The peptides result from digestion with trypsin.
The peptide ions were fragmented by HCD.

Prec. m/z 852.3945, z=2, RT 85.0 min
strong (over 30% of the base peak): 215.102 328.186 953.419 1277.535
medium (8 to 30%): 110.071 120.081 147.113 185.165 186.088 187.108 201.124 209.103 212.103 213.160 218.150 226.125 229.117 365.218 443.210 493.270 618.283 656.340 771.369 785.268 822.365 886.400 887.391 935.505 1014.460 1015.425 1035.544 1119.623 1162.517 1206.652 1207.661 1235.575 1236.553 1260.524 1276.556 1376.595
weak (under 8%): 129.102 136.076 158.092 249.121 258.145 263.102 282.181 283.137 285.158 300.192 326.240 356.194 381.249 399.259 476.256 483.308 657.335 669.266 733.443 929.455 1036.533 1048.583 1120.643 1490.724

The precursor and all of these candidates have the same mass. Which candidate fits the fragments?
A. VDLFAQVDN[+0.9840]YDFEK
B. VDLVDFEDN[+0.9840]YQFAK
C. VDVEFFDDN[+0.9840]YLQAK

B fits best. Match counts for b and y ions: 4 for A, 13 for B and 4 for C.

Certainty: very high
Peaks accounted for: b3 (328.186) | y10 (1277.535) | b2 (215.102) | y9 (1162.517) | internal LV-CO (185.165) | F immonium (120.081) | internal DL (229.117) | y8 (1015.425) | y3 (365.218) | y4 (493.270) | y7 (886.400) | y11 (1376.595) | y6 (771.369) | internal LV (213.160) | y5 (656.340) | y1 (147.113) | y2-NH3 (201.124) | y2 (218.150) | a2 (187.108) | a3 (300.192) | Y immonium (136.076) | y4-NH3 (476.256) | y1-H2O (129.102) | internal DF (263.102)